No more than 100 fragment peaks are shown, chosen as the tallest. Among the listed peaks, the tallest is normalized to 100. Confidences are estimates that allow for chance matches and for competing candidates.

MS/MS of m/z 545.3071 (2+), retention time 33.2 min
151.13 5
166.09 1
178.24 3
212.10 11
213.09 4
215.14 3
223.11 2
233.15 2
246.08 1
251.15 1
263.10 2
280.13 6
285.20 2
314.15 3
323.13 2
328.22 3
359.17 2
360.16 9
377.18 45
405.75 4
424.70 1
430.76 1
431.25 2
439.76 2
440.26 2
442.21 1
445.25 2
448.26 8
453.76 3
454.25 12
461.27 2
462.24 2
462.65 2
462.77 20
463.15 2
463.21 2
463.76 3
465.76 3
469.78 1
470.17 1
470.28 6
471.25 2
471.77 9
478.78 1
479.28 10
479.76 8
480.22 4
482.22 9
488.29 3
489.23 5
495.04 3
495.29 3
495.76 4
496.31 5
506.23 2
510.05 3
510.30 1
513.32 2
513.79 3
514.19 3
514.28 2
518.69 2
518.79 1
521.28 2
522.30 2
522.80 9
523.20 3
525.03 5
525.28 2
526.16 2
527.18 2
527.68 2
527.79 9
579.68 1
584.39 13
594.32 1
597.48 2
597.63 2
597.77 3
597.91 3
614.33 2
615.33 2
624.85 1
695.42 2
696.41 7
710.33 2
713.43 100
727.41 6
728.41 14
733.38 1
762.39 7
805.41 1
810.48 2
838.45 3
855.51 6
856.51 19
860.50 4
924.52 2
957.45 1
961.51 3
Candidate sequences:
  KRVSIEPNF, almost certain, 99%
Formula: C49H80N14O14; Mass error: +1.7 ppm; Protein's organism: Homo sapiens
What each peak is:
713.43: b6
377.18: y3
462.77: b8++
584.39: b5
454.25: b8-NH3++
212.10: int. PN
360.16: y3-NH3
696.41: b6-NH3
280.13: y2
405.75: b7++
961.51: y8
453.76: b8-H2O++
506.23: y4
695.42: b6-H2O
359.17: y3-H2O
263.10: y2-NH3
810.48: b7
285.20: b2
924.52: b8
166.09: y1
805.41: y7

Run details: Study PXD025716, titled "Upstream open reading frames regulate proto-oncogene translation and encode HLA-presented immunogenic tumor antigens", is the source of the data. The biological source of the sample is Homo sapiens. Recorded for this sample: material: CD34-enriched hematopoietic progenitor cells from mobilized blood; clinical group: benign (no hematological malignancy); extract: HLA class I peptides (W6/32 immunoaffinity); method: nano-LC-MS/MS, Orbitrap Fusion Lumos, CID, positive. Digestion protocol: none (no protease). The technique used to fragment the peptides was CID.